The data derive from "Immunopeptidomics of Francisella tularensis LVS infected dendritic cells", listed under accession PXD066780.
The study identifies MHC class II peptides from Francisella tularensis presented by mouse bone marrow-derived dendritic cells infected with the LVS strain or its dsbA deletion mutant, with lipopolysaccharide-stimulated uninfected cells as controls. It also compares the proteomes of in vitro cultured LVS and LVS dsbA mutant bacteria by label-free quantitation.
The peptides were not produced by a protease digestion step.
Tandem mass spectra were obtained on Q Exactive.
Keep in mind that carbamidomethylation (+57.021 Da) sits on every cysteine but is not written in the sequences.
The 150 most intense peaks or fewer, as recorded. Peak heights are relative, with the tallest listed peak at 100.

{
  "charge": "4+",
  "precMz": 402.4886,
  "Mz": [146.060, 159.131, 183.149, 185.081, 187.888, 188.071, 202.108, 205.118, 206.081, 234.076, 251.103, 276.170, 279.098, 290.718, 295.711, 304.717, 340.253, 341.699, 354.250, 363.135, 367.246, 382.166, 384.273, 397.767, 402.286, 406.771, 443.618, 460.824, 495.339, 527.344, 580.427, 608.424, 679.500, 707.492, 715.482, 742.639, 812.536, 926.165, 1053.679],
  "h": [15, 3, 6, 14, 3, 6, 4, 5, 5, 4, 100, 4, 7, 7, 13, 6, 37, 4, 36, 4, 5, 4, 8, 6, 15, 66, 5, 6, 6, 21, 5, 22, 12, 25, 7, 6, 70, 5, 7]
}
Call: DYFKGAIPIRKLVS, 90%
PTMs: none
Formula: C76H123N19O19
Monoisotopic mass: 1605.9243 Da
Matched intensity: 61%
Bond coverage: 5 of 13
From protein: C-C motif chemokine 17 (Ccl17, Q9WUZ6)
Protein positions: 36-49
Organism: Mus musculus
Stretches of unproven order: D1-Y2, F3-K4, G5-I7, I9-L12, V13-S14
Assignments:
y2	205.12
a2	251.10
int. FK	276.17
b2	279.10
int. PIR	367.25
y7-H2O^2	397.77
y7^2	406.77
y12^3	443.62
int. PIRK	495.34
y10^2	527.34
int. PIRKL	608.42
int. PIRKLV	707.49
y6	715.48
y7	812.54
y10	1053.68